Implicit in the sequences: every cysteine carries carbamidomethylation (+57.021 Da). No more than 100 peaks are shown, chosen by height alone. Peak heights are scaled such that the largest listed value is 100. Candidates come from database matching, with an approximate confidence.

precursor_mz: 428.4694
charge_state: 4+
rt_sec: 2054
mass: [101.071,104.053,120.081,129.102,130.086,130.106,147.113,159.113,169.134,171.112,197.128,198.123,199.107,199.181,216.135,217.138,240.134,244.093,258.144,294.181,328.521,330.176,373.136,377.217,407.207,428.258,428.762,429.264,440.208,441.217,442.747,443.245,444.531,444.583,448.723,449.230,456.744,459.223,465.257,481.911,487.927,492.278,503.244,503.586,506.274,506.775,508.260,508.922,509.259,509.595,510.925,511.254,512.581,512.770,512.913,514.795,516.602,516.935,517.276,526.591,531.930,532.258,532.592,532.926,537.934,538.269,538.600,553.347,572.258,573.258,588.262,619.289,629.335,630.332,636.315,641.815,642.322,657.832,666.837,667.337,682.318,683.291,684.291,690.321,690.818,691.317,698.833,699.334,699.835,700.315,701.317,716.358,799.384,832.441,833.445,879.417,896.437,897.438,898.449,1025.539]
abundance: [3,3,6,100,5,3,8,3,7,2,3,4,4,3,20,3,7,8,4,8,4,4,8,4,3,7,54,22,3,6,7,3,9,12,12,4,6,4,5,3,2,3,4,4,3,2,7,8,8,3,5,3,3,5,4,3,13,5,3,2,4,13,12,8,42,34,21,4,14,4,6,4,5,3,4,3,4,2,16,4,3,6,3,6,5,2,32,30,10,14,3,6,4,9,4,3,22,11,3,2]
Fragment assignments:
Imm-Q	101.071
Imm-M	104.053
Imm-F	120.081
y1-H2O	129.102
y1-NH3	130.086
y1-H2O M+1	130.106
y1	147.113
a2	159.113
y2	294.181
int. SKN	330.176
int. NEE	373.136
y3-CH4SO	377.217
y7-NH3++	440.208
y3	441.217
y7++	448.723
b8++	456.744
int. SKNE	459.223
b9++	506.274
b9++ M+1	506.775
y4-CH4SO	508.260
y12+++	508.922
y12+++ M+1	509.259
y12+++ M+2	509.595
y8++	512.770
y13+++	537.934
y13+++ M+1	538.269
y13+++ M+2	538.600
y4	572.258
y4 M+1	573.258
y5-CH4SO	636.315
y10++	641.815
y10++ M+1	642.322
y11-CH4SO++	666.837
y11-CH4SO++ M+1	667.337
y5-NH3	683.291
y5-NH3 M+1	684.291
y11-NH3++	690.321
y11-NH3++ M+1	690.818
y11-NH3++ M+2	691.317
y11++	698.833
y11++ M+1	699.334
y11++ M+2	699.835
y5	700.315
y5 M+1	701.317
y6	799.384
y7-CH4SO	832.441
y7-CH4SO M+1	833.445
y7-NH3	879.417
y7	896.437
y7 M+1	897.438
Candidates:
- VSKNEEKPVQMM(ox)FK 95%
Modifications: oxidation on M12; Theoretical neutral mass: 1709.8481 Da; Precursor mass error: +0.3 ppm; Share of listed intensity explained: 62%; Protein: Serpin B6 (SERPINB6, P35237); Protein positions: 189-202; Protein's organism: Homo sapiens; Precursor neutral mass: 1709.848 Da; Order not shown by the fragments: none

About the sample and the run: Source organism: Homo sapiens. The digest was prepared with trypsin. Dissociation method: HCD.